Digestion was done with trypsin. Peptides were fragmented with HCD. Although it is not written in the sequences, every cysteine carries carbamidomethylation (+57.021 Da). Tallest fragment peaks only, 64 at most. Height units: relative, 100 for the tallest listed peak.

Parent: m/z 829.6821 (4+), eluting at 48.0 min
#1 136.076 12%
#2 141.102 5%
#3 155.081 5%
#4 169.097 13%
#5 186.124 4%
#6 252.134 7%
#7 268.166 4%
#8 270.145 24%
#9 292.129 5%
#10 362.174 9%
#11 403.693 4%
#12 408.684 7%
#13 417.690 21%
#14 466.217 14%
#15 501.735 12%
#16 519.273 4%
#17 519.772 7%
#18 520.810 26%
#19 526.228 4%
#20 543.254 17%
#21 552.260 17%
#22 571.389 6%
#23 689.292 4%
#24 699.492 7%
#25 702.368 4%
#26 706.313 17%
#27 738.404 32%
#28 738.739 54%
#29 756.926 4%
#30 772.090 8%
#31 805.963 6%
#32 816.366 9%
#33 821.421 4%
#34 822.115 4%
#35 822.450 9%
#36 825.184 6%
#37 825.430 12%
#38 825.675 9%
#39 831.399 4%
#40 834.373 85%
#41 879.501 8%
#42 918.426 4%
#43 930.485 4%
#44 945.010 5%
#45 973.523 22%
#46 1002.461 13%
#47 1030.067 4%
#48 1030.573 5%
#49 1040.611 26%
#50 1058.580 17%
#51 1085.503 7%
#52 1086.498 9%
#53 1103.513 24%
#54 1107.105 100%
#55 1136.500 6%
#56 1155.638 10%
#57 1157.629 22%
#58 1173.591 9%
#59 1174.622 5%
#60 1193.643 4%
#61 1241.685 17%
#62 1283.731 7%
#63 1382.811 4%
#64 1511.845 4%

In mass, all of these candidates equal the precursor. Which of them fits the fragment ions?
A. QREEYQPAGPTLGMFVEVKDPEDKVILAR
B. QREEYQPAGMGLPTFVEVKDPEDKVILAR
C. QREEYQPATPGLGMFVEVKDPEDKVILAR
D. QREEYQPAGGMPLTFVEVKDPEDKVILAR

(C)

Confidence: high
Annotated peaks:
571.39 y5
699.49 y6
1040.61 y9
520.81 y9 2+
1155.64 y10
1283.73 y11
1382.81 y12
1511.85 y13
805.96 y14 2+
879.50 y15 2+
945.01 y16 2+
973.52 y17 2+
1030.07 y18 2+
1058.58 y19 2+
1107.11 y20 2+
738.40 y20 3+
1157.63 y21 2+
772.09 y21 3+
1241.69 y23 2+
543.25 b4
706.31 b5
834.37 b6
417.69 b6 2+
466.22 b7 2+
1002.46 b8
501.74 b8 2+
1103.51 b9
552.26 b9 2+
526.23 b4-NH3
689.29 b5-NH3
816.37 b6-H2O
408.68 b6-H2O 2+
1085.50 b9-H2O
1086.50 b9-NH3
825.18 p-H2O 4+
825.43 p-NH3 4+
141.10 internal PA-CO
155.08 internal PG
169.10 internal PA
252.13 internal PAT-H2O
268.17 internal PGL
270.15 internal PAT
292.13 internal YQ
136.08 immonium Y
738.74 y20 3+ 13C
825.68 p-NH3 4+ 13C
1030.57 y18 2+ 13C